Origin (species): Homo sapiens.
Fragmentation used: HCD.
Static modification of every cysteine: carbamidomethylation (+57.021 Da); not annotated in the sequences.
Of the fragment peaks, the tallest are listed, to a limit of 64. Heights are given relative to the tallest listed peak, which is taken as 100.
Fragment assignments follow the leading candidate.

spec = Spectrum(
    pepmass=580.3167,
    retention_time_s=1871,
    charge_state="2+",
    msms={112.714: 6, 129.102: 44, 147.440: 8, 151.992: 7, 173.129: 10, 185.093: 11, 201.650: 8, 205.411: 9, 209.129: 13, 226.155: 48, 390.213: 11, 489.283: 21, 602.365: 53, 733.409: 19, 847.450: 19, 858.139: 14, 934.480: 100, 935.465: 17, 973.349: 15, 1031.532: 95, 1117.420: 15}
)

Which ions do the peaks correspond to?
390.213 y3+; 489.283 y4+; 602.365 y5+; 733.409 y6+; 847.450 y7+; 934.480 y8+; 1031.532 y9+; 226.155 b2+; 209.129 b2-NH3+; 185.093 internal PS

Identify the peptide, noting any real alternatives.
KPSNMLVNTR
Match confidence: confident, 99%

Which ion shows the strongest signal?
The annotation at m/z 934.480 is y8+, which stands for the last 8 residues (SNMLVNTR), charge 1+.

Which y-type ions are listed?
y3, y4, y5, y6, y7, y8 and y9.

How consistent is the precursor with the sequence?
Calculation gives m/z 580.3162, hence an error of +0.8 ppm.